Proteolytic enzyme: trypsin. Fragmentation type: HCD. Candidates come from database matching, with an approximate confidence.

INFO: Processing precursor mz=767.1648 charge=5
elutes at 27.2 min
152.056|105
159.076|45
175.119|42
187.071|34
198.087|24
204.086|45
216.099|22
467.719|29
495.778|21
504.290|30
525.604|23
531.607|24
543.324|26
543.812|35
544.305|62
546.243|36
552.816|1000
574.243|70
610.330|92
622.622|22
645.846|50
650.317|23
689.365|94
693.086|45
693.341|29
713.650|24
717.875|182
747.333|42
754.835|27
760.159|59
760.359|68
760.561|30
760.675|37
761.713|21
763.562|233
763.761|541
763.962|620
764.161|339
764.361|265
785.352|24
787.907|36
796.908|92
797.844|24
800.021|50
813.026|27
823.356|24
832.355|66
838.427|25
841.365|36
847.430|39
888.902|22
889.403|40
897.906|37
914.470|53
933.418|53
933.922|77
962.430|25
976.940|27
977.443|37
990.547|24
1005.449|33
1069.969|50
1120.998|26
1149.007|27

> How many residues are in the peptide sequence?
Residue count: 39.

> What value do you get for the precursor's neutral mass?
3830.788 Da [(m/z − 1.00728) × 5].

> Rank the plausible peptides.
MGFTHPPGHLSGC(cam)QSSLASGETGTGSADPPGGPRPGLTR (firm, 99%)

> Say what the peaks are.
y11++: 552.816
parent-NH3^5 13C: 763.962
parent-NH3^5: 763.761
parent-NH3^5 13C2: 764.161
parent-NH3^5 13C3: 764.361
parent-H2O^5: 763.562
y15++: 717.875
y14++: 689.365
y12++: 610.330
y17++: 796.908
b18++ 13C: 933.922
b5: 574.243
b16-H2O++: 832.355
y11-NH3++: 544.305
b18++: 933.418
b21++: 1069.969
b24+++: 800.021
y13++: 645.846
int AS: 159.076
y1: 175.119
b22+++: 747.333
b17-H2O++ 13C: 889.403
y18++: 847.430
b17++: 897.906
b19++ 13C: 977.443
b16++: 841.365
y17-H2O++: 787.907
y11-H2O++: 543.812
int GE: 187.071
b20++: 1005.449
y10++: 504.290
b23++: 1149.007
b19++: 976.940
y5: 543.324
y18-H2O++: 838.427
b9: 962.430
int QS-H2O: 198.087
b15++: 797.844
y17+++: 531.607
b21+++: 713.650
y10-NH3: 990.547
b17-H2O++: 888.902
b18+++: 622.622
int QS: 216.099
y10-NH3++: 495.778

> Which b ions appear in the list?
b5, b9, b15, b16, b17, b18, b19, b20, b21, b22, b23 and b24.

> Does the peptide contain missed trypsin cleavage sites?
No.

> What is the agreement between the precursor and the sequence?
Using the theoretical m/z of 767.1643, one obtains an error of +0.6 ppm.